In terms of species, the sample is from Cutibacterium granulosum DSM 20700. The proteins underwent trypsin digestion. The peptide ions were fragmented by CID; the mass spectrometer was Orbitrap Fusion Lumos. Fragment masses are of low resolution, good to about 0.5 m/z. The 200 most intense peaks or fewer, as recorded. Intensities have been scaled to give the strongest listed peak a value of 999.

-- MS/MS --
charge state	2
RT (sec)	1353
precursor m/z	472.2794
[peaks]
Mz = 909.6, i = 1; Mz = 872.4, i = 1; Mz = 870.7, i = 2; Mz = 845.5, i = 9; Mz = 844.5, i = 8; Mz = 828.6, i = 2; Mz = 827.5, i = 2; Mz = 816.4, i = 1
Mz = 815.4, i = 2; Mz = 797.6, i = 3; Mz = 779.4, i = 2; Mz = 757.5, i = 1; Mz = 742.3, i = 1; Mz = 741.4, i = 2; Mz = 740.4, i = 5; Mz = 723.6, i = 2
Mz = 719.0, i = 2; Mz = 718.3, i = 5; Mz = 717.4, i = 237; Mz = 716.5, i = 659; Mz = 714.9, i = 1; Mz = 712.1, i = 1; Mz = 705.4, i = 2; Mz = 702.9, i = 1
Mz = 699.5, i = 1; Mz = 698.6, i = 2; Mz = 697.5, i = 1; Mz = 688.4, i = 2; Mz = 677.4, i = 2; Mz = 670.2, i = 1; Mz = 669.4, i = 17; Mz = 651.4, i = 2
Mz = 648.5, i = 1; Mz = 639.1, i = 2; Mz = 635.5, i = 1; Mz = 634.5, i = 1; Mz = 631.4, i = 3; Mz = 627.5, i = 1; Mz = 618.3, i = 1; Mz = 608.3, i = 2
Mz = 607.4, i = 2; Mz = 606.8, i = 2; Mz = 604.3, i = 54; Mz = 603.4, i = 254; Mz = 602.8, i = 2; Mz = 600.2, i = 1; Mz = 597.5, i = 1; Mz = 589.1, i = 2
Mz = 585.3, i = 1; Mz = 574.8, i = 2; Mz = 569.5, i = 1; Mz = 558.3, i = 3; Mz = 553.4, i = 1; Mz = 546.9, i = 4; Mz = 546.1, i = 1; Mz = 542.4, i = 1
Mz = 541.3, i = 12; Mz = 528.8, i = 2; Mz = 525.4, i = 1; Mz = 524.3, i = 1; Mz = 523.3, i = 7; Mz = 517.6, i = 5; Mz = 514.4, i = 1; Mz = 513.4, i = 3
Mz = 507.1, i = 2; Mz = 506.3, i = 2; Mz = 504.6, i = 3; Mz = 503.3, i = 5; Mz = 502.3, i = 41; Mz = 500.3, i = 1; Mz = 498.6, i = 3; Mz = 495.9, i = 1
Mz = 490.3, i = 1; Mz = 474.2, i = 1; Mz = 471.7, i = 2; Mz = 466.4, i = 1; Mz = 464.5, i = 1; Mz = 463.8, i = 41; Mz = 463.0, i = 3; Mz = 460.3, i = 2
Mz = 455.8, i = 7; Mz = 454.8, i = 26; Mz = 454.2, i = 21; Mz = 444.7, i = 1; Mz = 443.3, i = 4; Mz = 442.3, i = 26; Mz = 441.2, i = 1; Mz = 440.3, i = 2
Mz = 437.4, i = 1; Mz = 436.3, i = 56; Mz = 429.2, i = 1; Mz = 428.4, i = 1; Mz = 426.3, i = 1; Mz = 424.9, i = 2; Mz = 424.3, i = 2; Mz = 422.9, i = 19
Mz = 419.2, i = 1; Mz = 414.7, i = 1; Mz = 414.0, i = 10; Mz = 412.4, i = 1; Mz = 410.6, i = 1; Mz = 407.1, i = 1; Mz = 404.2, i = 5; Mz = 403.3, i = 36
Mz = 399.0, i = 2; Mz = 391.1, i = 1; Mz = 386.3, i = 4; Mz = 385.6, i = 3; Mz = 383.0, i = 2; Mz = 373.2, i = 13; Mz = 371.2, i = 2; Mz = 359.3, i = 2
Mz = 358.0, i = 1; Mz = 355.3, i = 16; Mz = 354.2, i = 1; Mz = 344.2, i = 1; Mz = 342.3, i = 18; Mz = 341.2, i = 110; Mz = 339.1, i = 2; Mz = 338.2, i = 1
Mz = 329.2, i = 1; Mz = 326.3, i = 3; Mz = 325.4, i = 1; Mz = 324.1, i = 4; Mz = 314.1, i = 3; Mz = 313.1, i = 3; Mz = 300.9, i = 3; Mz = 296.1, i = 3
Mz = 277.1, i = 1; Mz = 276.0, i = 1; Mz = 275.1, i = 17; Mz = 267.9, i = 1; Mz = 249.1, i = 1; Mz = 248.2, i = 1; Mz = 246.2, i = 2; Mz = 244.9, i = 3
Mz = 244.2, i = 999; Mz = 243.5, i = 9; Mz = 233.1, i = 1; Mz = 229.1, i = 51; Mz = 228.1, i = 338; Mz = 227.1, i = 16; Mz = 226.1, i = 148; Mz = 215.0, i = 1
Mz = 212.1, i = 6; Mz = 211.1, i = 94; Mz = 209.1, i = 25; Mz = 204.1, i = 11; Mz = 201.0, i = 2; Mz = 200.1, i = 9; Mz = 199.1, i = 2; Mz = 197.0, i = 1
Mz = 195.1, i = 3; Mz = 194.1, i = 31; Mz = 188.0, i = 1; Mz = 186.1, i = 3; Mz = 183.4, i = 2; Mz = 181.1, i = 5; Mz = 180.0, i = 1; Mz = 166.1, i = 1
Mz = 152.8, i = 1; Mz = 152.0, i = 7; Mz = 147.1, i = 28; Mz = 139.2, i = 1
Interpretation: VQITVQAGK
Confidence: probable
Modifications: none | Formula: C41H74N12O13 | Calculated monoisotopic mass: 942.5498 Da | Precursor mass error: -5.9 ppm | Intensity explained: 51% | Bond coverage: 5 of 8 | Protein: Large ribosomal subunit protein bL9 (rplI, A0A9X5R3K1) | Protein positions: 77-85 | Observed mass: 942.544 Da | Residues the ladder does not order: V1-Q2, Q6-G8
What each peak is: 147.1 y1, 403.3 y4, 502.3 y5, 603.4 y6, 716.5 y7, 228.1 b2, 341.2 b3, 442.3 b4, 211.1 b2-NH3, 404.2 y4 isotope, 443.3 b4 isotope, 503.3 y5 isotope, 604.3 y6 isotope, 717.4 y7 isotope